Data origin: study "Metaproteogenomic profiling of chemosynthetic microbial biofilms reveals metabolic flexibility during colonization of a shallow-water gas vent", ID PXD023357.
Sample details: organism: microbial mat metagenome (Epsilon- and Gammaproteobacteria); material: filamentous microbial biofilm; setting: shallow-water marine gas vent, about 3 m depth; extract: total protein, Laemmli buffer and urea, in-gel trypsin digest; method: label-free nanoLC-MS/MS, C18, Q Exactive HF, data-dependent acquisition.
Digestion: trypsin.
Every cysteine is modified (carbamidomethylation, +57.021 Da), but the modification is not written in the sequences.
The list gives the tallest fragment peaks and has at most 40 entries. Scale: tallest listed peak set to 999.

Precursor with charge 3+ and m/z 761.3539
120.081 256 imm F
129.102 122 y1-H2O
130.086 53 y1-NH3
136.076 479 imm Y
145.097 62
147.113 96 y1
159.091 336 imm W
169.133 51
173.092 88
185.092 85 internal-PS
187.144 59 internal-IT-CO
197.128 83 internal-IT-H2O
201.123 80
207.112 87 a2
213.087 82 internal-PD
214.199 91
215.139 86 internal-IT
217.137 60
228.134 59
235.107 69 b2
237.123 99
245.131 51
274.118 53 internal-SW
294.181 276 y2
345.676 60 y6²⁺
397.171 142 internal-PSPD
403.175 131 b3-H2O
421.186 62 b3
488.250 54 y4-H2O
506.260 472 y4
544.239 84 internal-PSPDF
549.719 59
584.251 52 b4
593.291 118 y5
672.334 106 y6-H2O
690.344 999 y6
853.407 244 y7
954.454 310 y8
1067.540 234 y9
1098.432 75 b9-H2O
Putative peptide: FSWYMEANSVITYPSPDFK (high)
Modifications: none | Precursor mass error: -0.1 ppm | Observed mass: 2281.040 Da | Residues the ladder does not order: F1-S2, M5-V10, P16-D17